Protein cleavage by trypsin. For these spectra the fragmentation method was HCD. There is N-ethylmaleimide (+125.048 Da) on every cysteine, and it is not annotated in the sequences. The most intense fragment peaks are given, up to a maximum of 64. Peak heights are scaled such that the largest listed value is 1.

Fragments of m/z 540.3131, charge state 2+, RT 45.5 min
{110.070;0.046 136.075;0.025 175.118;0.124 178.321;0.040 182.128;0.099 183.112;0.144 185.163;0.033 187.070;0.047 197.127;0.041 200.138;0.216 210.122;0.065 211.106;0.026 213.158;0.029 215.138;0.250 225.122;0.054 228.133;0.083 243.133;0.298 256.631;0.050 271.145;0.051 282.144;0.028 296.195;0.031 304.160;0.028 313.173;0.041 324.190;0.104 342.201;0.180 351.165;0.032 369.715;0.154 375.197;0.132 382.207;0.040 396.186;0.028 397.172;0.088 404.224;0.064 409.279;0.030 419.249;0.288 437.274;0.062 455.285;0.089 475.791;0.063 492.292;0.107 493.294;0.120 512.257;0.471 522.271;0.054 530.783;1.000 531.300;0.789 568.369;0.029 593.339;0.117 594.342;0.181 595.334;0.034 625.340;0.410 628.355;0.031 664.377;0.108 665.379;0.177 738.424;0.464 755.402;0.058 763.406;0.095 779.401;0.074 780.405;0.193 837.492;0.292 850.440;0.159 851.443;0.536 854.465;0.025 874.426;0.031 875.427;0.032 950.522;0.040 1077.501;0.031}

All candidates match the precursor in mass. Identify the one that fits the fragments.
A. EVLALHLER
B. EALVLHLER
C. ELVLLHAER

(C)

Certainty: secure, 99%
Fragment ions: [(110.070, "Imm-H"), (175.118, "y1"), (185.163, "internal LV-CO"), (213.158, "internal LV"), (215.138, "a2"), (225.122, "b2-H2O"), (243.133, "b2"), (256.631, "y4(2+)"), (304.160, "y2"), (313.173, "y5(2+)"), (324.190, "b3-H2O"), (342.201, "b3"), (369.715, "y6(2+)"), (375.197, "y3"), (419.249, "y7(2+)"), (437.274, "b4-H2O"), (455.285, "b4"), (475.791, "y8(2+)"), (512.257, "y4"), (568.369, "b5"), (625.340, "y5"), (738.424, "y6"), (837.492, "y7")]